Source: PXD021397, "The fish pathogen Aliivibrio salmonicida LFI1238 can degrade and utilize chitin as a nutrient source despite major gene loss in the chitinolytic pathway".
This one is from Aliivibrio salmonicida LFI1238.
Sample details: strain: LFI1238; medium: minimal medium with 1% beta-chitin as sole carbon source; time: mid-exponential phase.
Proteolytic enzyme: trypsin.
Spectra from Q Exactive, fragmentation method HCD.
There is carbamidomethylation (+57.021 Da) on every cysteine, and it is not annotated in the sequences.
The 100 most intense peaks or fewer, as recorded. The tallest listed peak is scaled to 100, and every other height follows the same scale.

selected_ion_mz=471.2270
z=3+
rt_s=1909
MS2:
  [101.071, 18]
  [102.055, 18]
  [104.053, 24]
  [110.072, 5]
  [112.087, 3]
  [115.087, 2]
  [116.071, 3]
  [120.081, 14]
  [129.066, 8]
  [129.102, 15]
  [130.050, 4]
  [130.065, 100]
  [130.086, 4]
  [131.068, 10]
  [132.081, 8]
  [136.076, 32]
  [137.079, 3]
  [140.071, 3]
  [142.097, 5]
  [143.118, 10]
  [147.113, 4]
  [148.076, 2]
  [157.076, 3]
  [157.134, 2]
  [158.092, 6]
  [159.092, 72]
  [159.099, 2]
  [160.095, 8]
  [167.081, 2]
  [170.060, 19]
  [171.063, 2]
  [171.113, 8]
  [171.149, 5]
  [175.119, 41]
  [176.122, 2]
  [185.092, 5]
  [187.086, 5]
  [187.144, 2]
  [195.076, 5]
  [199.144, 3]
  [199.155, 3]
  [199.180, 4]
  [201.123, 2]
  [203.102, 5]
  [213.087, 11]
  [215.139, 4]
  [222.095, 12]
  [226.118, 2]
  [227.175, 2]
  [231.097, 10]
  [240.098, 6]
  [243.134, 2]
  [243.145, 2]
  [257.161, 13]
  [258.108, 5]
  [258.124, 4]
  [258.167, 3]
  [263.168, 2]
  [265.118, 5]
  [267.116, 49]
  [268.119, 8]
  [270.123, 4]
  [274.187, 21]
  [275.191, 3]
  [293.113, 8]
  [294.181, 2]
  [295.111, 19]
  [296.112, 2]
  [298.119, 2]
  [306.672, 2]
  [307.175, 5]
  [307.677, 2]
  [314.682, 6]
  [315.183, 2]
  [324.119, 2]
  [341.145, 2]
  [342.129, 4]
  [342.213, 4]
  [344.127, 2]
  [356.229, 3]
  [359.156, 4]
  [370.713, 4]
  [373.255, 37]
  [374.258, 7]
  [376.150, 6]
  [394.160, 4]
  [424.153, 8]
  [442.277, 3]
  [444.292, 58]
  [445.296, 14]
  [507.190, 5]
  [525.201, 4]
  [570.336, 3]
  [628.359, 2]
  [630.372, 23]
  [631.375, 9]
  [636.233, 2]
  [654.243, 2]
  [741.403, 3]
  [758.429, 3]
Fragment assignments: 175.12 y1 | 274.19 y2 | 373.26 y3 | 444.29 y4 | 630.37 y5 | 758.43 y6 | 295.11 b2 | 424.15 b3 | 525.20 b4 | 654.24 b5 | 158.09 y1-NH3 | 257.16 y2-NH3 | 356.23 y3-NH3 | 307.18 y5-NH3^2 | 741.40 y6-NH3 | 507.19 b4-H2O | 636.23 b5-H2O | 267.12 a2 | 143.12 AV-CO internal | 171.11 AV internal | 171.15 VV-CO internal | 199.14 VV internal | 203.10 ET-CO internal | 213.09 ET-H2O internal | 231.10 ET internal | 240.10 EQ-H2O internal | 258.11 EQ internal | 258.12 WA internal | 265.12 YE-CO internal | 293.11 YE internal | 341.15 TEQ-H2O internal | 359.16 TEQ internal | 376.15 YET-H2O internal | 394.16 YET internal | 101.07 imm. Q | 102.06 imm. E | 104.05 imm. M | 112.09 imm. R-NH3 | 136.08 imm. Y | 159.09 imm. W | 137.08 imm. Y iso1 | 160.10 imm. W iso1 | 176.12 y1 iso1 | 268.12 a2 iso1 | 275.19 y2 iso1 | 296.11 b2 iso1 | 307.68 y5-NH3^2 iso1 | 374.26 y3 iso1 | 445.30 y4 iso1 | 631.38 y5 iso1
Peptide candidates:
* MYETEQWAVVR: 99%
Mods: none
Monoisotopic mass: 1410.6602 Da
Share of listed intensity explained: 66%
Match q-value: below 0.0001
From protein: Exported protein (VSAL_I2192, B6EIK7)
Location: 281-291
Residues whose order the peaks leave open: M1-Y2